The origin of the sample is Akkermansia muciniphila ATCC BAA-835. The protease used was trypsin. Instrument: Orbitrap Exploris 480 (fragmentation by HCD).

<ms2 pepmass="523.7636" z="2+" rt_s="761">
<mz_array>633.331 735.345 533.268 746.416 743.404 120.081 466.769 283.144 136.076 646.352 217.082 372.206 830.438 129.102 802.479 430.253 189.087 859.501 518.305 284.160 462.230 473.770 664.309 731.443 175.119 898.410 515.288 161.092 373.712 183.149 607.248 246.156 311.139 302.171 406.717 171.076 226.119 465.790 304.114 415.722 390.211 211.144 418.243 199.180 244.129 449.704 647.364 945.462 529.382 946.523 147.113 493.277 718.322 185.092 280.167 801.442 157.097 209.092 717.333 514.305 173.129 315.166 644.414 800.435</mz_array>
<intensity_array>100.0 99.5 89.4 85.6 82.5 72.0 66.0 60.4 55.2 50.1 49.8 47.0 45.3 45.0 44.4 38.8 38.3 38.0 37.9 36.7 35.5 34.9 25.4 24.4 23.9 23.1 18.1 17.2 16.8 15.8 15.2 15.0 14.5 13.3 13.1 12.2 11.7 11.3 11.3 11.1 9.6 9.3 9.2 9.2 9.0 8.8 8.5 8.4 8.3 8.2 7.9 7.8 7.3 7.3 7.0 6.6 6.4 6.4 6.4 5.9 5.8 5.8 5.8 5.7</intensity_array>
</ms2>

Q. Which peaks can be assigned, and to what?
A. y1 +R at 175.119, y2 +A at 246.156, y4 +SE at 462.230, y5 +A at 533.268, y6 +L at 646.352, y7 +P at 743.404, y7^2+ at 372.206, y8 +S at 830.438, y8^2+ at 415.722, y9 +D at 945.462, b2 +TD at 217.082, b3 +S at 304.114, y6-17^2+ at 315.166, y8-18^2+ at 406.717, a2 at 189.087

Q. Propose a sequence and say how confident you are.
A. TDSPLASEAR
Conf.: 90%
Further peaks fit a co-eluting peptide: FYAMDRDK/2 at m/z 523.24, with y1 at 147.113, b2 at 311.139, y3 at 418.243, y5 at 664.309, y6 at 735.345, y7 at 898.410